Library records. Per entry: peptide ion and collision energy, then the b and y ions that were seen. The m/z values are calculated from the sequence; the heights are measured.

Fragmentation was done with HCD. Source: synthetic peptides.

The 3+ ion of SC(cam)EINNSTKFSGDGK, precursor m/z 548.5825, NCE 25
(147.113, 12) (y1)
(204.134, 138) (y2)
(232.111, 1) (y5^2)
(248.070, 278) (b2)
(305.645, 3) (y6^2)
(319.161, 6) (y3)
(369.693, 4) (y7^2)
(376.183, 13) (y4)
(377.113, 98) (b3)
(420.217, 7) (y8^2)
(463.215, 31) (y5)
(463.733, 18) (y9^2)
(490.197, 16) (b4)
(517.732, 2) (b9^2)
(520.754, 35) (y10^2)
(577.775, 248) (y11^2)
(591.266, 3) (b10^2)
(604.240, 3) (b5)
(610.283, 51) (y6)
(634.318, 347) (y12^2)
(663.293, 1) (b12^2)
(698.839, 999) (y13^2)
(718.282, 5) (b6)
(720.807, 17) (b13^2)
(738.378, 12) (y7)
(778.854, 49) (y14^2)
(805.315, 2) (b7)
(839.426, 16) (y8)
(906.362, 2) (b8)
(926.458, 15) (y9)
(1034.457, 1) (b9)
(1040.501, 11) (y10)
(1154.544, 12) (y11)

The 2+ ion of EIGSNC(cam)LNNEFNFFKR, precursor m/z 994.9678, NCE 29
(175.119, 576) (y1)
(243.134, 91) (b2)
(300.155, 50) (b3)
(303.214, 228) (y2)
(450.282, 362) (y3)
(501.230, 75) (b5)
(597.351, 271) (y4)
(608.299, 33) (y9^2)
(661.261, 89) (b6)
(711.394, 297) (y5)
(744.856, 120) (y11^2)
(774.345, 36) (b7)
(801.878, 154) (y12^2)
(845.394, 228) (y13^2)
(858.462, 494) (y6)
(873.904, 817) (y14^2)
(930.446, 142) (y15^2)
(987.505, 467) (y7)
(1101.548, 533) (y8)
(1131.474, 32) (b10)
(1215.591, 999) (y9)
(1328.675, 440) (y10)
(1488.705, 313) (y11)
(1602.748, 115) (y12)

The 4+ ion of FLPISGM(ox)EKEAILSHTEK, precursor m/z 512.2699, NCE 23
(147.113, 8) (y1)
(261.160, 125) (b2)
(301.151, 2) (y5^2)
(357.693, 5) (y6^2)
(358.213, 2) (b3)
(377.203, 3) (y3)
(414.235, 2) (y7^2)
(449.753, 2) (y8^2)
(496.917, 2) (y13^3)
(514.262, 9) (y4)
(514.275, 9) (y9^2)
(525.928, 36) (y14^3)
(557.292, 2) (b15^3)
(563.622, 25) (y15^3)
(590.975, 9) (b16^3)
(595.973, 999) (y16^3)
(601.294, 18) (y5)
(633.668, 8) (y17^3)
(633.989, 8) (b17^3)
(714.378, 17) (y6)
(744.872, 7) (y13^2)
(788.388, 103) (y14^2)
(827.462, 3) (y7)
(844.930, 19) (y15^2)
(898.499, 2) (y8)

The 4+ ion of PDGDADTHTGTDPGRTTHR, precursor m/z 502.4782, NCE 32
(175.119, 56) (y1)
(213.087, 59) (b2)
(270.108, 13) (b3)
(385.135, 30) (b4)
(405.157, 14) (b8^2)
(412.728, 999) (y7^2)
(413.226, 453) (y3)
(445.889, 16) (y12^3)
(455.680, 16) (b9^2)
(456.173, 10) (b5)
(479.571, 64) (y13^3)
(514.273, 9) (y4)
(541.593, 25) (y15^3)
(549.276, 48) (y10^2)
(571.199, 57) (b6)
(579.935, 11) (y16^3)
(592.229, 123) (b12^2)
(598.942, 70) (y17^3)
(599.800, 137) (y11^2)
(637.284, 83) (y18^3)
(668.329, 37) (y12^2)
(718.853, 12) (y13^2)
(776.367, 9) (y14^2)
(824.449, 11) (y7)